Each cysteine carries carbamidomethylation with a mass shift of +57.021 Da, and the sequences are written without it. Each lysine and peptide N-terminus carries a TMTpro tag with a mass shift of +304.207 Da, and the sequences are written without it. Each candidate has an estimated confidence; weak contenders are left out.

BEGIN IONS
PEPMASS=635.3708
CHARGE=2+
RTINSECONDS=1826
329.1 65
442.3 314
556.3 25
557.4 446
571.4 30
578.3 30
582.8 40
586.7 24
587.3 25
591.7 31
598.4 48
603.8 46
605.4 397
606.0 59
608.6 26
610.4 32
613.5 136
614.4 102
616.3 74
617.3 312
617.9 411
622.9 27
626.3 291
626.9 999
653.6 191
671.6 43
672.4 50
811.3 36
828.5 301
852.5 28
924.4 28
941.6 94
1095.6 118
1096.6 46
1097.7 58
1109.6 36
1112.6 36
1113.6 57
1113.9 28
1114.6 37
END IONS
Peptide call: HRTELPGR
How sure: 99%
Mods: only the fixed ones
Molecular formula: C48[13C]7H93N17[15N]2O15
Intensity explained: 27%
Backbone bonds with an ion: 5 of 7
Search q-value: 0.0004
Protein match: Neutral metalloproteinase (KY5_2644, A0A291Q7R8)
Location: 89-96
Taxon: Streptomyces formicae
Neutral mass: 1268.727 Da
Interpreted peaks: y3 329.1, y5 571.4, y6 672.4, y7 828.5, b2 598.4, b5 941.6, b7 1095.6, b5-NH3 924.4, y4 or b1 442.3, p-H2O(2+) 626.3, b7 iso1 1096.6

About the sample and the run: Sample from Streptomyces formicae. Conditions of this sample: material: whole-cell biomass; medium: SFM agar; time: 5 days growth. Protein digestion was performed with trypsin. Fragmentation by CID; spectra measured on Orbitrap Eclipse. Fragment m/z values are accurate only to about 0.5.